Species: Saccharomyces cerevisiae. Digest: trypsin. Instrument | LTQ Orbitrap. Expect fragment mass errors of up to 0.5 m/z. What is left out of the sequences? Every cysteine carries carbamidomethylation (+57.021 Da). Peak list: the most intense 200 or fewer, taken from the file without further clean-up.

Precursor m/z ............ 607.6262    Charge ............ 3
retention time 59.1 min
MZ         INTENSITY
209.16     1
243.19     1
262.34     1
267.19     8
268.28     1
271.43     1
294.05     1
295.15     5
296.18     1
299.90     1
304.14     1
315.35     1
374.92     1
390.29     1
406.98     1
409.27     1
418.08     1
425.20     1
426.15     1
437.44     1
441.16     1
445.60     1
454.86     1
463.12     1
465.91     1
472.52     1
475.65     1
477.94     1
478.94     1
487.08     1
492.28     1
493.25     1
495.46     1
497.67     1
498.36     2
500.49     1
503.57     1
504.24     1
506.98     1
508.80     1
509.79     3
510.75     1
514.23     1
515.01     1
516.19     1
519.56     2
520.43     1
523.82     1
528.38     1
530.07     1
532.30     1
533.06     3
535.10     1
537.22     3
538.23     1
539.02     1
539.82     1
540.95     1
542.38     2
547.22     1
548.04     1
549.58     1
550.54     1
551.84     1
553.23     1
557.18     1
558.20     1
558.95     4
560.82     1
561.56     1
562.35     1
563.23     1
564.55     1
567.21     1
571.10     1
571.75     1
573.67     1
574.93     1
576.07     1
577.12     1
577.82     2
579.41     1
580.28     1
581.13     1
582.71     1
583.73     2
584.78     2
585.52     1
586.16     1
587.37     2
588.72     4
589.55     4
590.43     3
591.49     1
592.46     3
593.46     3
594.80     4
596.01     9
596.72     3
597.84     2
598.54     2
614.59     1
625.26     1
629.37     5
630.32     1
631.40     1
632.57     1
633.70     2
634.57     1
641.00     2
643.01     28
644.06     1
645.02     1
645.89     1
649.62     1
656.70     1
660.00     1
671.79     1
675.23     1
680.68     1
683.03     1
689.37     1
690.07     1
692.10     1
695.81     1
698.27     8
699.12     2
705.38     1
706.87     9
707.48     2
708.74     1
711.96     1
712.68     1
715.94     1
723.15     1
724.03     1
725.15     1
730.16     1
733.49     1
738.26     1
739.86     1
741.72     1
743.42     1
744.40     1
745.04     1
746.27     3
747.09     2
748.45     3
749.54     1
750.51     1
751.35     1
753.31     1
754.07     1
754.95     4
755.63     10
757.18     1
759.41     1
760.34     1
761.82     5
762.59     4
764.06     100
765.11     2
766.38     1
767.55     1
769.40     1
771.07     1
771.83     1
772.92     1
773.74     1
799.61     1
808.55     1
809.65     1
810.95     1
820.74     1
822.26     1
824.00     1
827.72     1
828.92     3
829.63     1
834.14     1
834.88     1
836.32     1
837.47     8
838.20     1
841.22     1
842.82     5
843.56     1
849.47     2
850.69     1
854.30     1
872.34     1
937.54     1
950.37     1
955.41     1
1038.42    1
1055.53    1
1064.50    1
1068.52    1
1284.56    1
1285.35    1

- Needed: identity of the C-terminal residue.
  Residue: arginine (R).

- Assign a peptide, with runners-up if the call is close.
  FFNQGYNTTLSTHER[Label:13C(6)]
Certainty: firm, 99%

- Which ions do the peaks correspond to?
  748.45: y6; 533.06: y9++; 643.01: y11++; 706.87: y12++; 764.06: y13++; 509.79: y13+++; 837.47: y14++; 295.15: b2; 754.95: y13-H2O++; 267.19: a2; 749.54: y6 M+1

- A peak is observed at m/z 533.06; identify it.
  Ion y9++ is the peak at m/z 533.06: the last 9 residues (NTTLSTHER), charge 2+.

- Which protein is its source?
  Serine/threonine-protein kinase KSP1 (KSP1, P38691), residues 439 to 453.

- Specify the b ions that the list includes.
  b2.